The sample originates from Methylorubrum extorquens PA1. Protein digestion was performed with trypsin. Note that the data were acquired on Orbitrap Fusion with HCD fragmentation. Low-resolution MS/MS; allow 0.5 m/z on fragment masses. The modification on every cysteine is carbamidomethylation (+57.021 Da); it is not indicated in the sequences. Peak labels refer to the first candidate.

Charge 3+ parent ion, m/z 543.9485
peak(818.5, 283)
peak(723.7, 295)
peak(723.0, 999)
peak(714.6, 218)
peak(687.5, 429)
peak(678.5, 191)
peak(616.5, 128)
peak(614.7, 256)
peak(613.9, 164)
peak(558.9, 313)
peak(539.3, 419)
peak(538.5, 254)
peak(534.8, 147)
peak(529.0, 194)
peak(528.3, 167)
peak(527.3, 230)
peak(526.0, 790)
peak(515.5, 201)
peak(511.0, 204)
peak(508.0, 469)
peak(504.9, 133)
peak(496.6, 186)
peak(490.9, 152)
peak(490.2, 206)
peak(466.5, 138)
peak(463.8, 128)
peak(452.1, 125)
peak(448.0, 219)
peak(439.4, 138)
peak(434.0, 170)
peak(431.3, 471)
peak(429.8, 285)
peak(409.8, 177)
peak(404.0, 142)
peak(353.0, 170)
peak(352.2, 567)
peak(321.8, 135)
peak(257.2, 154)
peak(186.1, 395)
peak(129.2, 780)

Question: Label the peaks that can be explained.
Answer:
431.3  y4
616.5  y6 +GK
352.2  y7^2+ +S
818.5  y8 +D
409.8  y8^2+
558.9  y11^2+ +QAV
687.5  y13^2+ +EQ
723.0  y14^2+ +A
186.1  b2 +GK
257.2  b3 +A
129.2  b3^2+
321.8  b6^2+ +EQQ
508.0  b10^2+
678.5  y13-H2O^2+
527.3  b11-H2O^2+

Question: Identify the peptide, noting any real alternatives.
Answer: GKAEQQAVDSGKGQAR
Confidence in the match: 99%
Not ruled out: none found

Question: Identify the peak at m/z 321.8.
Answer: At m/z 321.8 the ion is b6^2+, which denotes the first 6 residues (GKAEQQ), charge 2+.

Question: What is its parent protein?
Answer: Tetratricopeptide repeat protein (KEC54_04330, A0AAX3WJ57), residues 215 to 230 (not unique: other genes encoding it, 1).

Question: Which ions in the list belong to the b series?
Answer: b2, b3, b6 and b10.